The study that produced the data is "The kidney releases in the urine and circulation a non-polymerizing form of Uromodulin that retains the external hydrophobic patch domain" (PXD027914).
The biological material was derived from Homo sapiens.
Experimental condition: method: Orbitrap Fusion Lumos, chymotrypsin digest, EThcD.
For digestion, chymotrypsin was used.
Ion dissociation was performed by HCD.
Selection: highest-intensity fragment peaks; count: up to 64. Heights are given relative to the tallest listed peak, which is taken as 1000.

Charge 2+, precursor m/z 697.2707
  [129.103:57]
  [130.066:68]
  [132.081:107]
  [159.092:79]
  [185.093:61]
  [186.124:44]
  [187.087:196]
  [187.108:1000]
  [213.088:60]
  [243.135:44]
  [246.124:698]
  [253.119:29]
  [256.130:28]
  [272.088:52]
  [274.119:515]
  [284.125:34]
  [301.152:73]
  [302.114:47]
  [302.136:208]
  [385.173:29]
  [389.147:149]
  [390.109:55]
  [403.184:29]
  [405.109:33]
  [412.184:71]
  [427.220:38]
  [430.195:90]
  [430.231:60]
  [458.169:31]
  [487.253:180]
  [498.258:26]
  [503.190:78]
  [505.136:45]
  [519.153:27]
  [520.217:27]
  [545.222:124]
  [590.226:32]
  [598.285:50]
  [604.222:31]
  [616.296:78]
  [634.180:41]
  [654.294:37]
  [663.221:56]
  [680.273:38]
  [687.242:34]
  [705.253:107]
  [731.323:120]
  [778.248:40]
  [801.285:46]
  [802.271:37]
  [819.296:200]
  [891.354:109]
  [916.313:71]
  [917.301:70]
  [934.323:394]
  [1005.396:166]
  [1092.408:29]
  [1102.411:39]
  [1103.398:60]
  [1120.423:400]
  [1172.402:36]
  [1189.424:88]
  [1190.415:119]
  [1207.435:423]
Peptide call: SWDNC[Carbamidomethyl]DEGKDPA
Est. probability: 99%
Other candidates: none
PTMs: carbamidomethylation on C5; Chemical formula: C56H80N16O24S; Calculated monoisotopic mass: 1392.5252 Da; Precursor mass error: +1.2 ppm; Matched intensity: 72%; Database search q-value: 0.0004; From protein: Ganglioside GM2 activator (GM2A, P17900); Species: Homo sapiens; Order not shown by the fragments: S1-W2, P11-A12
Annotation: 187.108 is y2, 246.124 is a2, 274.119 is b2, 1207.435 is b10, 1120.423 is y10, 302.136 is y3, 487.253 is y5, 1005.396 is y9, 389.147 is b3, 731.323 is y7, 1190.415 is b10-NH3, 891.354 is y8, 430.195 is int DEGK, 1189.424 is b10-H2O, 159.092 is Imm-W, 616.296 is y6, 503.190 is b4, 301.152 is int GKD, 185.093 is int DP-CO, 213.088 is int DP, 1103.398 is y10-NH3, 430.231 is y4, 663.221 is b5, 390.109 is int DNC[Carbamidomethyl], 598.285 is y6-H2O, 302.114 is int WD, 505.136 is int DNC[Carbamidomethyl]D, 186.124 is int GK, 778.248 is b6, 1102.411 is y10-H2O, 284.125 is y3-H2O, 405.109 is int C[Carbamidomethyl]DE, 604.222 is b10++, 1092.408 is b9, 519.153 is int NC[Carbamidomethyl]DE